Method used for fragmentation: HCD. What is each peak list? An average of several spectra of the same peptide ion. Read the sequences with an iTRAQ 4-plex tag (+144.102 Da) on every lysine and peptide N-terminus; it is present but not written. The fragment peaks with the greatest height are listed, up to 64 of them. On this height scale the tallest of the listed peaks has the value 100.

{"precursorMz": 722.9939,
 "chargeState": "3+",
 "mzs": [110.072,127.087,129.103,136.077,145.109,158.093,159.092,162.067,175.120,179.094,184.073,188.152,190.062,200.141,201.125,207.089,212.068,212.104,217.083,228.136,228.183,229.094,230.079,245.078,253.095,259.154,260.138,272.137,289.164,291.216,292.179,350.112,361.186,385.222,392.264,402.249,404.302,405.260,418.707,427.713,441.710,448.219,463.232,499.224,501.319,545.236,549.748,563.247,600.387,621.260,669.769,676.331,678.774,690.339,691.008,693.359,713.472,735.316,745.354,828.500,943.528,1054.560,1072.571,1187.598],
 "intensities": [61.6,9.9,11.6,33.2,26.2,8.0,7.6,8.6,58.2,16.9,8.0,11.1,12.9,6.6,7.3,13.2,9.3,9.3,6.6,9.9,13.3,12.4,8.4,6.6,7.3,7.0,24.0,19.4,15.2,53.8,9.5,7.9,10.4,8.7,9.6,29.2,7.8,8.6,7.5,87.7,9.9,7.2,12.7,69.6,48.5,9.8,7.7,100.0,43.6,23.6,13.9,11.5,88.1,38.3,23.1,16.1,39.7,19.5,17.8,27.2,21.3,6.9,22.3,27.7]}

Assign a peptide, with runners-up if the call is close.
DTSDIS[Phospho]HDEDDLVVINR
Confidence: high, 99%
Other possibilities: none found

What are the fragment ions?
110.07	H immonium
145.11	tag ion
158.09	y1-17
175.12	y1
200.14	internal-IN-28
217.08	internal-DE-28
228.14	internal-IN
245.08	internal-DE
253.10	internal-HD
260.14	b1
272.14	y2-17
289.16	y2
361.19	b2
385.22	y3-17
402.25	y3
441.71	b7-98(2+)
448.22	b3
499.22	b8-98(2+)
501.32	y4
545.24	b4-18
563.25	b4
600.39	y5
621.26	b10-98(2+)
676.33	b5
678.77	b11-98(2+)
690.34	precursor-98(3+)
713.47	y6
735.32	b12-98(2+)
745.35	b6-98
828.50	y7
943.53	y8
1054.56	y9-18
1072.57	y9
1187.60	y10

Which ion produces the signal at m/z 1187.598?
Peak m/z 1187.598 -> y10: the last 10 residues (DEDDLVVINR), charge 1+.

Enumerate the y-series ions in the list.
y1, y2, y3, y4, y5, y6, y7, y8, y9 and y10.